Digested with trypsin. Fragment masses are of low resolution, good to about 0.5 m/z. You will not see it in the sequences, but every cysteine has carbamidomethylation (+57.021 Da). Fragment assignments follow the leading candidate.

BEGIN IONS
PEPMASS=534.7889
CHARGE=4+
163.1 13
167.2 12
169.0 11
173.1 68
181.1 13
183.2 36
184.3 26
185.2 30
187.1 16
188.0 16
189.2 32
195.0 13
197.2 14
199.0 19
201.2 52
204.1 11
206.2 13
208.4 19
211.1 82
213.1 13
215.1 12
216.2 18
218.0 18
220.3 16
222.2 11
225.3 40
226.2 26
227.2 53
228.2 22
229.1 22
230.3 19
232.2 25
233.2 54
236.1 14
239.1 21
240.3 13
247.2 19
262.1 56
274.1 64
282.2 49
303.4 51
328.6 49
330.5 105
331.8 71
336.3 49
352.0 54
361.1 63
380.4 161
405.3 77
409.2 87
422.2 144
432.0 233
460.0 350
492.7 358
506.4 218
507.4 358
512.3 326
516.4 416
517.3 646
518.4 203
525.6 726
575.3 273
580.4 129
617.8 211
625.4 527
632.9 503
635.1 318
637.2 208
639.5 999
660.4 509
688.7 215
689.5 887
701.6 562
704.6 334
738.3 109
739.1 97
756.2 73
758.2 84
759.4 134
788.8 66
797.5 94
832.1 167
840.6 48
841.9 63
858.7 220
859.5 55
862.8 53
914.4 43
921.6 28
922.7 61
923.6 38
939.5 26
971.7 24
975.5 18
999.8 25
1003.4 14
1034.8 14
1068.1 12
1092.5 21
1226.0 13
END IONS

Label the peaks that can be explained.
232.2 y2 +GR, 361.1 y3 +E, 660.4 y6 +GEI, 759.4 y7 +V, 380.4 y7++, 507.4 b4, 632.9 b11++, 422.2 b11+++, 689.5 b12++ +I, 460.0 b12+++, 512.3 b14+++ +VG, 832.1 b15++ +E, 758.2 y14++ or b14-H2O++

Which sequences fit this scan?
RPRPNVAEVMNIVGEIEGR (confidence 95%)

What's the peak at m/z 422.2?
Peak m/z 422.2 -> b11+++: the first 11 residues (RPRPNVAEVMN), charge 3+.